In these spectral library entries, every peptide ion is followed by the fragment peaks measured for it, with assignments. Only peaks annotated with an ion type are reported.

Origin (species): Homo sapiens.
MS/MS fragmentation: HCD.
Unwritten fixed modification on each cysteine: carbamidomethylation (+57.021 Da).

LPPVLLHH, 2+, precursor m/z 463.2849
715.4234 [100.0%] [y6]
406.7418 [67.7%] [y7++]
183.1490 [50.5%] [a2]
560.3544 [32.4%] [internal PVLLH]
156.0766 [29.9%] [y1]
211.1438 [21.8%] [b2]
358.2155 [19.3%] [y6++]
110.0715 [18.0%] [immonium H]
275.1247 [16.9%] [y2-H2O]
293.1352 [16.2%] [y2]
657.4088 [11.8%] [internal PPVLLH]
519.3029 [11.6%] [y4]
618.3735 [8.7%] [y5]
406.2194 [7.4%] [y3]
197.1280 [6.7%] [internal PV]
169.1333 [6.7%] [internal PV-CO]
423.2967 [6.5%] [internal PVLL]
310.2141 [6.4%] [internal PVL]
812.4762 [6.0%] [y7]
251.1501 [4.5%] [internal LH]
520.3488 [3.8%] [b5]
364.2330 [3.5%] [internal LLH]
294.1799 [2.6%] [internal PPV]
Estimated probability: 99%

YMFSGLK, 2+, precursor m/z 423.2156
551.3183 [100.0%] [y5]
136.0756 [89.7%] [immonium Y]
267.1157 [56.6%] [a2]
682.3580 [54.8%] [y6]
404.2496 [26.7%] [y4]
317.2178 [15.8%] [y3]
274.1183 [14.6%] [internal FSG-H2O]
292.1287 [12.9%] [internal FSG]
147.1126 [12.6%] [y1]
129.1023 [10.3%] [y1-H2O]
120.0809 [8.6%] [immonium F]
260.1964 [7.1%] [y2]
130.0862 [7.1%] [y1-NH3]
295.1102 [6.6%] [b2]
533.3075 [6.6%] [y5-H2O]
405.2110 [3.6%] [internal FSGL]
251.1203 [3.5%] [internal MF-CO]
258.1445 [3.2%] [internal SGL]
235.1070 [2.9%] [internal FS]
217.0972 [2.9%] [internal FS-H2O]
279.1159 [2.2%] [internal MF]
386.2382 [1.7%] [y4-H2O]
242.1862 [1.4%] [y2-H2O]
207.1122 [1.4%] [internal FS-CO]
Estimated probability: 99%